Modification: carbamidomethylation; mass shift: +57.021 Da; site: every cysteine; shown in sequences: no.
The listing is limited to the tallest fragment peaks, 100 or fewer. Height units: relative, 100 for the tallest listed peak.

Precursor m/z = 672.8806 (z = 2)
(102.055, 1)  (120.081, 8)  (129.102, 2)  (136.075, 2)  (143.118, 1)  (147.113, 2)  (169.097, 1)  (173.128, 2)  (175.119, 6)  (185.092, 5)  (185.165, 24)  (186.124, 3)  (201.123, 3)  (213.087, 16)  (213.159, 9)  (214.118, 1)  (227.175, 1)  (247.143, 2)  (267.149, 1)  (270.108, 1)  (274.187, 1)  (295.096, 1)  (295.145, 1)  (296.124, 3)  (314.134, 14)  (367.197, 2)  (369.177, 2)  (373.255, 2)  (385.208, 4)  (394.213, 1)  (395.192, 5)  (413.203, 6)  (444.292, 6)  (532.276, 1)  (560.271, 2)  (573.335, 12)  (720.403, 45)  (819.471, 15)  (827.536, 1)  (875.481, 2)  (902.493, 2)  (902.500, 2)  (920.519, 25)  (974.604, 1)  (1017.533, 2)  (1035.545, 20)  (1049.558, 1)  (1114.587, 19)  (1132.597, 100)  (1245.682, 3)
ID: VLPDTVFEAVVR
Confidence: 0.99
Competing matches: none found
Molecular formula: C62H101N15O18; Calculated monoisotopic mass: 1343.7449 Da; Cleavages seen: 11 of 11; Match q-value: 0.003; Protein match: Cytochrome f (petA, Q3C1I8); Position in protein: 74-85; Measured neutral mass: 1343.747 Da; Specificity: one end was not made by the enzyme; Stretches of unproven order: none
Fragment annotation:
y1	175.119
y2	274.187
y3	373.255
y4	444.292
y5	573.335
y6	720.403
y7	819.471
y8	920.519
y9	1035.545
y10	1132.597
y11	1245.682
b2	213.159
y8-H2O	902.500
y9-H2O	1017.533
y10-H2O	1114.587
a2	185.165
internal TV-CO	173.128
internal PD-CO	185.092
internal TV	201.123
internal PD	213.087
internal VF	247.143
internal PDT-H2O	296.124
internal PDT	314.134
internal PDTV	413.203
internal PDTVF	560.271
Imm-E	102.055
Imm-F	120.081

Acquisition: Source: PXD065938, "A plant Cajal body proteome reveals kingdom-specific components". The sample under study is from Nicotiana benthamiana. The sample: material: leaf nuclear fractions and isolated Cajal bodies; extract: fluorescence-activated sorted nuclei and particles, crosslink reversed; method: label-free, Orbitrap Exploris 480, top20 HCD; pooled peak list. The digestion used trypsin. Fragment m/z values are singly charged equivalents where a charge could be assigned, and as recorded otherwise.